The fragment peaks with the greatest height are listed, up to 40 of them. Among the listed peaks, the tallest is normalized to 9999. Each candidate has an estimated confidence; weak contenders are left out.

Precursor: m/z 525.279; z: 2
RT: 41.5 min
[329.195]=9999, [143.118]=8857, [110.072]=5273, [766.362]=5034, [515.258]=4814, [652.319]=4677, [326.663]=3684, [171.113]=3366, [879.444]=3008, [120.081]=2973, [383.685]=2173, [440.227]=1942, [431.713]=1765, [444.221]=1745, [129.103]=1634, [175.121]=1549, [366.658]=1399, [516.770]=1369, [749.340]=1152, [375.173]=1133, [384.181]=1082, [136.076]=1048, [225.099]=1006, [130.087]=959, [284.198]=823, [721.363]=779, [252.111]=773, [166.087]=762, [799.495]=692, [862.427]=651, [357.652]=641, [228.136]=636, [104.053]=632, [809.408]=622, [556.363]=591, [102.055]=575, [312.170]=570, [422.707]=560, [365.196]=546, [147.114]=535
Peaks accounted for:
110.072: immonium H
143.118: a2
171.113: b2
175.121: y1
228.136: LN internal
252.111: NH internal
284.198: b3
312.170: y3-NH3
326.663: y6²⁺
329.195: y3
365.196: LNH internal
375.173: y7-NH3²⁺
383.685: y7²⁺
431.713: y8-NH3²⁺
440.227: y8²⁺
444.221: y4
515.258: y5
516.770: parent-NH3²⁺
652.319: y6
721.363: b7
749.340: y7-NH3
766.362: y7
862.427: y8-NH3
879.444: y8
Hits:
1. GILNHADGPR | 99%
Mods: none | Calculated mass: 1048.5414 Da | Cleavages seen: 7 of 9 | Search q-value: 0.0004 | Neutral mass: 1048.543 Da | Termini: one end was not made by the enzyme | Order taken from the database: G1-I2, G8-P9

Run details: The sample was obtained from Saccharomyces cerevisiae. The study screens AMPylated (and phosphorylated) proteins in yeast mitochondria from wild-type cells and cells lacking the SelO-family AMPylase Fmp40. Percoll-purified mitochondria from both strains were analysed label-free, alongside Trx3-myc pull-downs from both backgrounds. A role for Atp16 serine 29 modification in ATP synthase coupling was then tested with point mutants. Sample conditions: material: mitochondria; genotype: wild type; method: Orbitrap Exploris 480, DDA positive mode. Protein cleavage by trypsin. Fragmentation by HCD.